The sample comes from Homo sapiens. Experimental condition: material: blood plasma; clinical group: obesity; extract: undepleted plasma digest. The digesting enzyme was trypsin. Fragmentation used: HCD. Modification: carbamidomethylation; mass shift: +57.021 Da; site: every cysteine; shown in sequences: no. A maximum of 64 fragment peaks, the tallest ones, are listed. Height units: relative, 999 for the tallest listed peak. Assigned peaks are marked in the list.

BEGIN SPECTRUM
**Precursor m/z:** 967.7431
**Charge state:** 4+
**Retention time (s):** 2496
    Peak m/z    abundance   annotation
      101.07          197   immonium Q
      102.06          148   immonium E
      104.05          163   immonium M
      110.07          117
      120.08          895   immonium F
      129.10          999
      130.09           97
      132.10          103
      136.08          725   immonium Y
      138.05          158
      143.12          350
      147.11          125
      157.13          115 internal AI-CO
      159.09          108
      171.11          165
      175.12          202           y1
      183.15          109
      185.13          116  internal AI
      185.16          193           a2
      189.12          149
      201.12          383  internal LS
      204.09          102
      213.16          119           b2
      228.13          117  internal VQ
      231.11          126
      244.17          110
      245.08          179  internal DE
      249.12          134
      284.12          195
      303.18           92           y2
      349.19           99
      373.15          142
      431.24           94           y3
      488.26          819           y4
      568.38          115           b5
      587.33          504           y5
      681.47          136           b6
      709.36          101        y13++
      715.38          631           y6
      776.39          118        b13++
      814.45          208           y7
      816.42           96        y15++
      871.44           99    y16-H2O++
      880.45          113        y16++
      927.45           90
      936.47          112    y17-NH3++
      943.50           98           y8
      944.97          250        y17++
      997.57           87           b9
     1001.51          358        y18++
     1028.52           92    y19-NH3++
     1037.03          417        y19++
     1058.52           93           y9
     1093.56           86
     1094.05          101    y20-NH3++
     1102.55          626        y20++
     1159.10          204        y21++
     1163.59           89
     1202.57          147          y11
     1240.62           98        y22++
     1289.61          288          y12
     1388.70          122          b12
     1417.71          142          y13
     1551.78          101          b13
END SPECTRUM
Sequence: LVKVQLSNDFDEYIMAIEQTIKSGSDEVQVGQQR [near certain, 99%]
Molecular formula: C167H271N45O58S; Error: +1.9 ppm; Protein: Complement C3 (C3, P01024); Location: 1549-1582; Species: Homo sapiens; Order not fixed by the main ion series: L1-V2, K3-Q5, S7-D9, F10-E12, T20-I21, G24-S25